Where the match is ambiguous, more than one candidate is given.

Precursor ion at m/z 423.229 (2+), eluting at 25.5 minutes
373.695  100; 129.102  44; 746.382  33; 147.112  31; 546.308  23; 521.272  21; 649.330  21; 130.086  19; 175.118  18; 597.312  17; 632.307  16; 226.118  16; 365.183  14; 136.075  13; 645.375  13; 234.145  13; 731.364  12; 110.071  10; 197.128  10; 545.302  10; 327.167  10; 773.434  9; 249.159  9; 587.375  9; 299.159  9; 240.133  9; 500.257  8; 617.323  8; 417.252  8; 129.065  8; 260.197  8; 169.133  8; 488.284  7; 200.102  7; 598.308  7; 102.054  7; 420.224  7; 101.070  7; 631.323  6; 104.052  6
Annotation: {"101.07": "Q immonium", "129.10": "y1-H2O", "130.09": "y1-NH3", "147.11": "y1", "169.13": "a2", "197.13": "b2", "226.12": "internal PQ", "234.15": "y2", "327.17": "internal PQT", "365.18": "y6-NH3(2+)", "373.70": "y6(2+)", "420.22": "y3", "521.27": "y4", "631.32": "y5-H2O", "632.31": "y5-NH3", "649.33": "y5", "746.38": "y6"}
Hits:
1. VPQTWSK (0.99)
Molecular formula: C39H60N10O11; Calculated mass: 844.4443 Da; Bond coverage: 6 of 6; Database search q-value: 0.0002; Organism: Homo sapiens

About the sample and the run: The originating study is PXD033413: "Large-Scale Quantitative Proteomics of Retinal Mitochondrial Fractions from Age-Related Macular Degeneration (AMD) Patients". Species of origin: Homo sapiens. Label-free quantitative proteomics of organelle (mitochondria)-enriched fractions of retinal pigment epithelium from human donor eyes, comparing donors without AMD (Minnesota Grading System stage 1) with donors with early AMD (stage 2). The aim is to find dysregulation of the RPE mitochondrial proteome during the transition from healthy aging to early AMD. The sample: material: retinal pigment epithelium, organelle-enriched fraction; clinical group: no AMD (Minnesota Grading System stage 1). The sample was digested using trypsin. Instrument: Orbitrap Fusion Lumos.